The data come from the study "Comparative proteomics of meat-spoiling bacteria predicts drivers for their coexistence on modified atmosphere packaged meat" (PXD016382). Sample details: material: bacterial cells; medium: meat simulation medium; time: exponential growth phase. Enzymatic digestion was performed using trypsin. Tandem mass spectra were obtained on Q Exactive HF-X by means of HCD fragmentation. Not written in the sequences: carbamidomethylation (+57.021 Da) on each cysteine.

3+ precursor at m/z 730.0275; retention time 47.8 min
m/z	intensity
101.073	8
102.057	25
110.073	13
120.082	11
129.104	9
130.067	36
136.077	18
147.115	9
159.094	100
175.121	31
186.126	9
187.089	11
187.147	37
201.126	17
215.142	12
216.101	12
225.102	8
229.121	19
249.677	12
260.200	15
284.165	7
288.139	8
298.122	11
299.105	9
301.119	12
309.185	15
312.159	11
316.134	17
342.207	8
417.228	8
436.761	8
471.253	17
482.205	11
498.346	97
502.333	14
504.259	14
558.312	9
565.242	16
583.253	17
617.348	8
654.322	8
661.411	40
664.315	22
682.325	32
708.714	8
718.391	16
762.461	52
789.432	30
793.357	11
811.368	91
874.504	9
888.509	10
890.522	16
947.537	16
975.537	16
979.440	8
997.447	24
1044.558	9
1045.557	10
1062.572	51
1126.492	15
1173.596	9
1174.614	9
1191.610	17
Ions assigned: {"y1": 175.121, "y4": 498.346, "y4^2": 249.677, "y5": 661.411, "y6": 762.461, "y7": 890.522, "y8": 947.537, "y9": 1062.572, "y10": 1191.610, "b2": 225.102, "b4": 482.205, "b5": 583.253, "b6": 682.325, "b7": 811.368, "b8": 997.447, "b9": 1126.492, "y7-H2O^2": 436.761, "y9-H2O": 1044.558, "y10-H2O": 1173.596, "b5-H2O": 565.242, "b6-H2O": 664.315, "b7-H2O": 793.357, "b8-H2O": 979.440, "int(TV)": 201.126, "int(SQ)": 216.101, "int(EW-CO)": 288.139, "int(EW-H2O)": 298.122, "int(DGQ)": 301.119, "int(EW)": 316.134, "imm. Q": 101.073, "imm. E": 102.057, "imm. H": 110.073, "imm. Y": 136.077, "imm. W": 159.094, "y9-H2O 13C": 1045.557}
Top candidate: HSQETVEWEDGQTYPLIR 0.99
Precursor mass error: +17.1 ppm
Share of listed intensity explained: 69%
Bonds covered: 13 of 17
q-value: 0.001
Source protein: Large ribosomal subunit protein bL31B (rpmE2, A0AAW9JW86)
Species: Carnobacterium maltaromaticum
Precursor neutral mass: 2187.061 Da
Order not fixed by the main ion series: H1-S2, Q3-E4, P15-I17
Likely interfering peptide: DLEQSVATLSGGQR/2 at m/z 730.88, with b2 229.121, y4 417.228, y5 504.259, y6 617.348, y7 718.391, y8 789.432, y10 975.537